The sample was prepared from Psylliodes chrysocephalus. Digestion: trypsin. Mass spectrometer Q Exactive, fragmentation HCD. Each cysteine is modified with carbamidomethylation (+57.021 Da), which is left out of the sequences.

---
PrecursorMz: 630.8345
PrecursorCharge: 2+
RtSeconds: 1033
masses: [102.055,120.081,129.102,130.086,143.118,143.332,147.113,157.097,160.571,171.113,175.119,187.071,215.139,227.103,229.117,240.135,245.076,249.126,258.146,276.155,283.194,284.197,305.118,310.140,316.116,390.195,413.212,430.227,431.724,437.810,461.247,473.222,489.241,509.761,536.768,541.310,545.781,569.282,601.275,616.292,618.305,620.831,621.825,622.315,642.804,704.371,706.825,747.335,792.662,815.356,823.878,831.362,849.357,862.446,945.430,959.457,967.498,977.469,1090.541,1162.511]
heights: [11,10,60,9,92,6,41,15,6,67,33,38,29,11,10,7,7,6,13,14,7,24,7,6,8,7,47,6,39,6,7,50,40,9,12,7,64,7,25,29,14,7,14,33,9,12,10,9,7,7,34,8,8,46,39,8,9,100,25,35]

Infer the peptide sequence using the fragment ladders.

The precursor has m/z 630.8345 and charge 2+, which gives a neutral mass of 1259.654 Da.

y ladder as read from the C-terminus, with water plus a proton (19.018) as the base:
y1 147.113: +128.095 = K
y2 276.155: +129.042 = E
y3 413.212: +137.057 = H
y4 541.310: +128.098 = K
y5 704.371: +163.061 = Y
y7 862.446: +158.075 = possibly A + S, or G + T
y8 977.469: +115.023 = D
y9 1090.541: +113.072 = L/I
From the final y ion to the full peptide (MH+): 170.12 = possibly A + V, or G + L/I

From a start of one proton (1.007), the b ions read from the N-terminal end:
b2 171.113: +170.106 = possibly A + V, or G + L/I
b3 284.197: +113.084 = L/I

What the steps support is <gap 170.106>LD<gap 158.075>YKHEK; they leave the rest open. I and L are not distinguished.

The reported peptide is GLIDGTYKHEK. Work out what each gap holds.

170.106 Da is GL, whose residues add up to 170.106.
158.075 Da is GT, whose residues add up to 158.069.
The whole peptide comes to 1259.651 Da, against 1259.654 measured.

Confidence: almost certain, 99%
Fragment matches: immonium E 102.055, y1-H2O 129.102, y1-NH3 130.086, a2 143.118, y1 147.113, b2 171.113, int. ID 229.117, y2-H2O 258.146, y2 276.155, b3 284.197, y3 413.212, y7^2 431.724, y8^2 489.241, y9-H2O^2 536.768, y4 541.310, y9^2 545.781, precursor-H2O^2 621.825, precursor-NH3^2 622.315, y5 704.371, y7 862.446, y8-H2O 959.457, b9-H2O 967.498, y8 977.469, y9 1090.541